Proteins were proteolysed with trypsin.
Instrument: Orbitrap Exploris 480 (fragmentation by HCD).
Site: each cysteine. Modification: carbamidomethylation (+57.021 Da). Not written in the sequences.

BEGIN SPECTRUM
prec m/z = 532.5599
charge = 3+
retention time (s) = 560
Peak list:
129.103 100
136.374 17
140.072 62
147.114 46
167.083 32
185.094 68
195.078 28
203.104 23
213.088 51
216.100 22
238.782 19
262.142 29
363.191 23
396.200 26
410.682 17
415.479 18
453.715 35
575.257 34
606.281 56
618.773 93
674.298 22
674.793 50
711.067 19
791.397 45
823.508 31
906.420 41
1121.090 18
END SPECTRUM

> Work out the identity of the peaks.
129.103 y1-H2O; 618.773 y11^2+; 606.281 y5; 213.088 b2-H2O; 674.793 y12-NH3^2+; 147.114 y1; 791.397 y7; 906.420 y8; 453.715 y8^2+; 575.257 y10^2+; 262.142 y2; 396.200 y7^2+; 203.104 a2; 363.191 y3; 674.298 y12-H2O^2+

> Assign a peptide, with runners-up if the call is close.
ETESNEN[Deamidated]GKNETDK (confidence 99%)

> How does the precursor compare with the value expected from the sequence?
Since the calculated m/z is 532.5604, the error works out to -1.0 ppm.

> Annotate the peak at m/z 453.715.
Assignment for m/z 453.715: y8^2+, i.e. the last 8 residues (NGKNETDK), charge 2+.

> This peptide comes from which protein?
Eukaryotic translation initiation factor 4 gamma 3 isoform X1 (LOC113495640, A0A7E5VPR5), residues 800 to 813.

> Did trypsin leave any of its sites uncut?
1, on the C-terminal side of K9.